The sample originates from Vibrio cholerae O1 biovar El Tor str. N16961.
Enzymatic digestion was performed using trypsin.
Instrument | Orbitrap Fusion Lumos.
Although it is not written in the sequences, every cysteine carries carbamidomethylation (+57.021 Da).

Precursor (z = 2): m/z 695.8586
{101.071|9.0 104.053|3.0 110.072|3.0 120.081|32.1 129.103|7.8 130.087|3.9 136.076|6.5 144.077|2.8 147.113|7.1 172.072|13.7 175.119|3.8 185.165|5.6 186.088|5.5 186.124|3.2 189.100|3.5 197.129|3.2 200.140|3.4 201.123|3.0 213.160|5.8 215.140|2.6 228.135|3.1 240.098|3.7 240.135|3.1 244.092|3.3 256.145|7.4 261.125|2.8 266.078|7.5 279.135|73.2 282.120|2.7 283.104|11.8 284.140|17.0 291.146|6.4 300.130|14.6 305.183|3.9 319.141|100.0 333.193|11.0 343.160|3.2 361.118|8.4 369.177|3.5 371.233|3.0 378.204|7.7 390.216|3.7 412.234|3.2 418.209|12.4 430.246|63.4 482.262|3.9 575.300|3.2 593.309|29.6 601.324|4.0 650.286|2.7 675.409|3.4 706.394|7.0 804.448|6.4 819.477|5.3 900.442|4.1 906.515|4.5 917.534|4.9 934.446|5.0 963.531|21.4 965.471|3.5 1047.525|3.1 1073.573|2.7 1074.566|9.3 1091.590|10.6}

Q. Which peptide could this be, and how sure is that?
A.
#1 NGQQGSLIYPWK | 0.99

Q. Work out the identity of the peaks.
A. 101.071 -> immonium Q; 129.103 -> y1-H2O; 130.087 -> y1-NH3; 136.076 -> immonium Y; 144.077 -> a2; 147.113 -> y1; 172.072 -> b2; 282.120 -> b3-H2O; 283.104 -> b3-NH3; 300.130 -> b3; 333.193 -> y2; 412.234 -> y3-H2O; 430.246 -> y3; 575.300 -> y4-H2O; 593.309 -> y4; 601.324 -> y10-H2O++; 706.394 -> y5; 819.477 -> y6; 906.515 -> y7; 963.531 -> y8; 1073.573 -> y9-H2O; 1074.566 -> y9-NH3; 1091.590 -> y9

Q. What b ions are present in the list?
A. b2 and b3.

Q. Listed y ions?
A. y1, y2, y3, y4, y5, y6, y7, y8 and y9.

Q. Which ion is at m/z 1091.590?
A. m/z 1091.590 is labelled y9, which refers to the last 9 residues (QGSLIYPWK), charge 1+.

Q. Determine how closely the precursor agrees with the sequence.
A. Referenced to the computed m/z of 695.8593, the error is -1.0 ppm.